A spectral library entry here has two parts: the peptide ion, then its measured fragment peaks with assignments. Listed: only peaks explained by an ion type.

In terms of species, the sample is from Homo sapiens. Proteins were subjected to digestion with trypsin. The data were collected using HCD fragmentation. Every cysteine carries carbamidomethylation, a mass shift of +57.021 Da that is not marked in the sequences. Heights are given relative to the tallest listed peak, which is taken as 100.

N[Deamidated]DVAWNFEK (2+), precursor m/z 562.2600
84.045	31	immonium E-H2O
84.082	40	immonium K-NH3
88.040	21	a1
102.055	43	immonium E
120.081	80	immonium F
129.103	60	y1-H2O
130.086	40	y1-NH3
147.113	63	y1
159.092	9	immonium W
203.066	11	a2
231.062	100	b2
276.157	6	y2
302.134	12	a3
330.131	12	b3
372.165	9	internal AWN
391.159	7	internal NFE
423.224	20	y3
537.265	20	y4
723.346	52	y5
794.384	70	y6
893.454	9	y7
Match confidence: firm

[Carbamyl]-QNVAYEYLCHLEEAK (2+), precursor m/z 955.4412
129.102	5	y1-H2O
136.076	8	immonium Y
144.077	11	a1
147.113	8	y1
172.072	51	b1
186.124	14	internal NV-CO
214.118	10	internal NV
218.150	11	y2
269.088	47	b2-NH3
285.156	7	internal NVA
286.115	100	b2
293.113	8	internal YE
298.097	6	internal CH
329.182	6	y3-H2O
357.188	26	a3
364.150	6	internal AYE
368.156	25	b3-NH3
385.183	49	b3
411.181	7	internal LCH
439.194	13	b4-NH3
456.220	25	b4
476.234	9	y4
509.235	6	internal HLEE
540.225	5	internal CHLE
589.320	11	y5
726.378	24	y6
886.408	30	y7
946.428	5	parent-H2O^2
999.494	18	y8
1162.557	20	y9
1273.587	6	y10-H2O
1291.600	20	y10
1454.661	30	y11
1525.697	36	y12
Match confidence: firm